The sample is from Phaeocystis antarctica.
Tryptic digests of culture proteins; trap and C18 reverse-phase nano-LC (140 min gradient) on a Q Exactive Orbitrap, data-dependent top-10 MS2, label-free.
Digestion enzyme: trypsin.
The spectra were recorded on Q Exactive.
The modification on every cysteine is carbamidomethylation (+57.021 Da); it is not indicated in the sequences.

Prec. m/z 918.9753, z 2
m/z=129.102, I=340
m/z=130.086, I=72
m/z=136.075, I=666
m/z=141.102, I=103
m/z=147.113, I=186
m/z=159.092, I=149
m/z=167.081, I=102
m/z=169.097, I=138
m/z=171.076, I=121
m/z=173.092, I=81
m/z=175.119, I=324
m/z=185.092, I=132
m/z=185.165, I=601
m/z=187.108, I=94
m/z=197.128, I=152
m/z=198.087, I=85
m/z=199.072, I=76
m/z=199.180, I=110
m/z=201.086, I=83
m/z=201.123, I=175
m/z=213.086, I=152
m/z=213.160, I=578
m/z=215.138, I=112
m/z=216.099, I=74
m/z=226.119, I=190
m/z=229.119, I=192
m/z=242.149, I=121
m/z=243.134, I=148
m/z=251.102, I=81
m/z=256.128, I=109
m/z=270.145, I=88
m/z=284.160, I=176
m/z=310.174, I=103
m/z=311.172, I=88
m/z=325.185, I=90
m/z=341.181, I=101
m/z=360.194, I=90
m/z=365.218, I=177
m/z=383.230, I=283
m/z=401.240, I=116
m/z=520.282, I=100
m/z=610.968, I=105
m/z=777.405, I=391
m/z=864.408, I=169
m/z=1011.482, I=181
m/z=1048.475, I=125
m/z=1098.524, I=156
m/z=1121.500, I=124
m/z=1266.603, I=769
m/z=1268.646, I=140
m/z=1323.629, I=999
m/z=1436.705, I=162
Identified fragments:
y(1) +K 147.113
y(4) +MIE 520.282
y(7) +SQE 864.408
y(8) +F 1011.482
y(9) +S 1098.524
y(11) +PA 1266.603
y(12) +G 1323.629
y(13) +L 1436.705
b(2) +IV 213.160
b(4) +ST 401.240
y(1)-H2O 129.102
y(1)-NH3 130.086
b(4)-H2O 383.230
a(2) 185.165
int(PA-CO) 141.102
int(PA) 169.097
int(VS) 187.108
int(TL-H2O) 197.128
int(SQ-H2O) 198.087
int(TL) 215.138
int(SQ) 216.099
int(GPA) 226.119
int(IE) 243.134
int(PAS) 256.128
Peptide matches:
1. IVSTLGPASFSQEMIEK, near certain
Theoretical neutral mass: 1835.9339 Da; Precursor error: +1.2 ppm; Intensity explained: 58%; Bonds covered: 9 of 16; Source protein: Pyruvate kinase (PANT1444_LOCUS11186, A0A7S0ENP3); Protein positions: 89-105; Species: Phaeocystis antarctica; Order not shown by the fragments: I1-V2, S3-T4, P7-A8, S11-E13, M14-E16